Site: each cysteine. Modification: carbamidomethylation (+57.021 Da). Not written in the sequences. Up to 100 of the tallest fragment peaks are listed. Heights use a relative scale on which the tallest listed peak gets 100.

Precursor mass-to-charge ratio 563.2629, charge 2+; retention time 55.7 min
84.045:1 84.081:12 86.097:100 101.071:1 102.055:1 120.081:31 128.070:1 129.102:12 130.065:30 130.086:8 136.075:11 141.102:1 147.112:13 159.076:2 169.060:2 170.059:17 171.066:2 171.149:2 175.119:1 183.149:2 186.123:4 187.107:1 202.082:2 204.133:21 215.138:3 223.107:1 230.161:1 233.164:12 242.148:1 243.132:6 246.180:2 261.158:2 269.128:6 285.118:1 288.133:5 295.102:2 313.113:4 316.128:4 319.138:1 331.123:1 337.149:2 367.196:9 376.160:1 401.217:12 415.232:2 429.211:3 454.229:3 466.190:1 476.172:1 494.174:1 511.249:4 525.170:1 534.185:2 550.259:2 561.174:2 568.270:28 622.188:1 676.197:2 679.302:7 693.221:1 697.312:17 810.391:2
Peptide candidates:
#1 (-17.03)-QGFIEGGSYGK | 99%
Formula: C51H72N12O17 | Theoretical neutral mass: 1124.5138 Da | Precursor mass error: -2.3 ppm | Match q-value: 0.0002 | From protein: Putative dCTP deaminase (NITMOv2_3786, A0A0K2GHR9)
Annotated peaks:
- immonium L/I, 86.097
- immonium F, 120.081
- y6+, 568.270
- y2+, 204.133
- y7+, 697.312
- y1+, 147.112
- a4+, 401.217
- y1-H2O+, 129.102
- immonium K-NH3, 84.081
- FI-CO internal, 233.164
- immonium Y, 136.075
- y3+, 367.196
- y1-NH3+, 130.086
- y7-H2O+, 679.302
- IE internal, 243.132
- a3+, 288.133
- y2-H2O+, 186.123
- b3+, 316.128
- y5+, 511.249
- y4+, 454.229
- IE-CO internal, 215.138
- b4+, 429.211
- b2+, 169.060
- y8+, 810.391
- FI internal, 261.158
- GGS internal, 202.082
- y6-H2O+, 550.259
- immonium E, 102.055
- immonium Q, 101.071
- a1+, 84.045
- y2-NH3+, 187.107
- EGGS internal, 331.123

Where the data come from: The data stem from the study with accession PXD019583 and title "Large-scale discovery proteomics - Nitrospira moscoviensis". Sample: Nitrospira moscoviensis. Sample conditions: run type: fraction series; strain: M-1; genome: NZ_CP011801.1; material: cells; medium: NOB mineral salts medium with nitrite; setting: membrane bioreactor, steady state; extract: soluble protein fraction, high pH reversed-phase fractionated; fraction: high pH fraction 3. The proteins had been digested by trypsin. The instrument used was Q Exactive.